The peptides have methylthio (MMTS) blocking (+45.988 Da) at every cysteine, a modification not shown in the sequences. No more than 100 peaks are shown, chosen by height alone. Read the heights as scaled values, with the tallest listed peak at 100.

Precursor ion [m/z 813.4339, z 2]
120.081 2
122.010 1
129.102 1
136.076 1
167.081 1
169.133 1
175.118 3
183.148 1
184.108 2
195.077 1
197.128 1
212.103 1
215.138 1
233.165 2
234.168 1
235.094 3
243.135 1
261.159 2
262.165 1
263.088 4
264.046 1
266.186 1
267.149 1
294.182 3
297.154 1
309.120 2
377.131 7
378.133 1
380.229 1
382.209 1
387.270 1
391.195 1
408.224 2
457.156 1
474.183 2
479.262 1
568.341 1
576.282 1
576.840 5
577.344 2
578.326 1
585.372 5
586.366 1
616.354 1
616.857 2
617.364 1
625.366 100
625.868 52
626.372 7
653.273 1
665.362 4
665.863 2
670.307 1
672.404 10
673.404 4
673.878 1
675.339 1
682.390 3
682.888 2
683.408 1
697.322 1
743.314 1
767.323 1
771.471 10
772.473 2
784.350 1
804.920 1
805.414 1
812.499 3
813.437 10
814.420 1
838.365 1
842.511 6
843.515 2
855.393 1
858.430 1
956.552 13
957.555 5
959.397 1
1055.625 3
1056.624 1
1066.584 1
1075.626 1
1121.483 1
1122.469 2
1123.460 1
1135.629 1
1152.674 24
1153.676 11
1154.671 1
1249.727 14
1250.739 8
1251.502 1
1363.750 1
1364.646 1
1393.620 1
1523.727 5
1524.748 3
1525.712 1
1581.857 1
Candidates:
1) LCNPPVNAVSPTVIR: 0.99
Modified residues: only the fixed ones; Formula: C70H120N20O20S2; Calculated monoisotopic mass: 1624.8429 Da; Precursor mass error: +6.3 ppm; Protein: Peroxisomal bifunctional enzyme (Ehhadh, P07896); Precursor neutral mass: 1624.853 Da
Fragment annotation:
  169.133 internal-PV-CO
  175.118 y1
  184.108 internal-NP-CO
  197.128 internal-PV
  212.103 internal-NP
  235.094 a2
  263.088 b2
  264.046 internal-CN
  294.182 internal-PPV
  377.131 b3
  378.133 b3 13C
  382.209 internal-PVNA
  387.270 y3
  408.224 internal-NPPV
  457.156 b4-NH3
  474.183 b4
  479.262 internal-PPVNA
  568.341 y5-NH3
  576.840 y11^2
  577.344 y11^2 13C
  578.326 internal-PPVNAV
  585.372 y5
  616.857 y12-NH3^2
  617.364 y12-NH3^2 13C
  625.366 y12^2
  625.868 y12^2 13C
  626.372 y12^2 13C2
  653.273 b6-NH3
  670.307 b6
  672.404 y6
  673.404 y6 13C
  673.878 y13-NH3^2
  682.390 y13^2
  682.888 y13^2 13C
  767.323 b7-NH3
  771.471 y7
  772.473 y7 13C
  784.350 b7
  804.920 precursor-NH3^2
  805.414 precursor-NH3^2 13C
  838.365 b8-NH3
  842.511 y8
  843.515 y8 13C
  855.393 b8
  956.552 y9
  957.555 y9 13C
  1055.625 y10
  1056.624 y10 13C
  1152.674 y11
  1153.676 y11 13C
  1154.671 y11 13C2
  1249.727 y12
  1250.739 y12 13C

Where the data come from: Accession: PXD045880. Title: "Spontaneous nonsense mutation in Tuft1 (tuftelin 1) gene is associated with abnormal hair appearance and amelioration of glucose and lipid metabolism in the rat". Sample species: Rattus norvegicus. Liver powder solubilised in 1% SDS, reduced with TCEP, alkylated with MMTS, SP4 cleanup, Lys-C/trypsin digestion, C18 desalting; 50 cm C18 nanoLC, 120 min gradient, Orbitrap Exploris 480 DDA with FAIMS (-40/-60 V). The sample: strain: BXH6 recombinant inbred; material: liver; genotype: Tuft1 nonsense mutant. Protein cleavage by trypsin. Spectra from Orbitrap Exploris 480, fragmentation method HCD.